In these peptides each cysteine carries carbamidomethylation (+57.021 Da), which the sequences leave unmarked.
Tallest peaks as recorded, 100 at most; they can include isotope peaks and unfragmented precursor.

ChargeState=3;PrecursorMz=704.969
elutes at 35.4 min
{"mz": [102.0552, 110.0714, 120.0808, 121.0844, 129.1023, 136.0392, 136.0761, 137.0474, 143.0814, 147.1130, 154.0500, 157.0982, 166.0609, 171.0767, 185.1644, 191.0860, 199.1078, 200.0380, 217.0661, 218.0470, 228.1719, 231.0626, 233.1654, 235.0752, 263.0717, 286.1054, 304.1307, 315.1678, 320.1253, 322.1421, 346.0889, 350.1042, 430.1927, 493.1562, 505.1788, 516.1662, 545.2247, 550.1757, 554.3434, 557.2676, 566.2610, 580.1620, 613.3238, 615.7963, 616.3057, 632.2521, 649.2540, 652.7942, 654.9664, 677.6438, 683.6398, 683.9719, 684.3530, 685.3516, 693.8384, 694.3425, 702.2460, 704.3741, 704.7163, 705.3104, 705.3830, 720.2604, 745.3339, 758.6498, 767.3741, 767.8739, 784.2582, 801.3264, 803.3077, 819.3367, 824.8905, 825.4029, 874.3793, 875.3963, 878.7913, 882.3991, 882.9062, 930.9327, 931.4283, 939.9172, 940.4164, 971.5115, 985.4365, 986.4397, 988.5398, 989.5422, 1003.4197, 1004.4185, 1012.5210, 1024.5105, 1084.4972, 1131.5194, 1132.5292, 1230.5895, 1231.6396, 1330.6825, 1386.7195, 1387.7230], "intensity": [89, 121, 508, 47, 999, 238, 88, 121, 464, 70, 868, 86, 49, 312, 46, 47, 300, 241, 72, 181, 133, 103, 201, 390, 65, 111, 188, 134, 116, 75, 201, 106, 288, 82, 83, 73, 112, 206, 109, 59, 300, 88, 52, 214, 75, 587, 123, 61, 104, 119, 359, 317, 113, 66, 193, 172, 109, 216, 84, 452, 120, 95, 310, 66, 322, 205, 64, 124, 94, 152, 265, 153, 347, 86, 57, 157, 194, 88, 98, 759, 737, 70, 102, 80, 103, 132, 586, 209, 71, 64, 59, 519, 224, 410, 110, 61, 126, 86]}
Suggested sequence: SM(+15.99)DDDFGVVKEEISDDN(-17.03)AK
Conf.: 75%
Measured neutral mass: 2111.885 Da
Explained peaks: 102.0552 = imm E, 120.0808 = imm F, 121.0844 = imm F isotope, 129.1023 = y1-H2O, 147.1130 = y1, 157.0982 = internal-GV, 171.0767 = b2-CH4SO, 217.0661 = b2-H2O, 228.1719 = internal-VK, 231.0626 = internal-DD, 235.0752 = b2, 263.0717 = internal-M(+15.99)D, 286.1054 = b3-CH4SO, 315.1678 = y3, 320.1253 = internal-DFG, 346.0889 = internal-DDD, 350.1042 = b3, 430.1927 = y4, 493.1562 = internal-DDDF, 545.2247 = y5, 557.2676 = y10-H2O++, 566.2610 = y10++, 580.1620 = b5, 615.7963 = y11++, 632.2521 = y6, 683.6398 = precursor-CH4SO+++, 683.9719 = precursor-CH4SO+++ isotope, 693.8384 = y13++, 694.3425 = y13++ isotope, 745.3339 = y7, 767.3741 = y14++, 767.8739 = y14++ isotope, 784.2582 = b7, 824.8905 = y15++, 874.3793 = y8, 882.3991 = y16++, 882.9062 = y16++ isotope, 939.9172 = y17++, 940.4164 = y17++ isotope, 1003.4197 = y9, 1004.4185 = y9 isotope, 1131.5194 = y10, 1132.5292 = y10 isotope, 1230.5895 = y11

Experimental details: The sample comes from Homo sapiens. Sample details: strain: HEK293; material: immunoprecipitated FLAG-DVL3 gel band from cells; genotype: FLAG-DVL3 overexpression; extract: TiO2 phosphopeptide enrichment; method: nanoLC-MS/MS DDA HCD, 65 min gradient. Peptides were produced with trypsin as the protease. The data were collected using HCD fragmentation.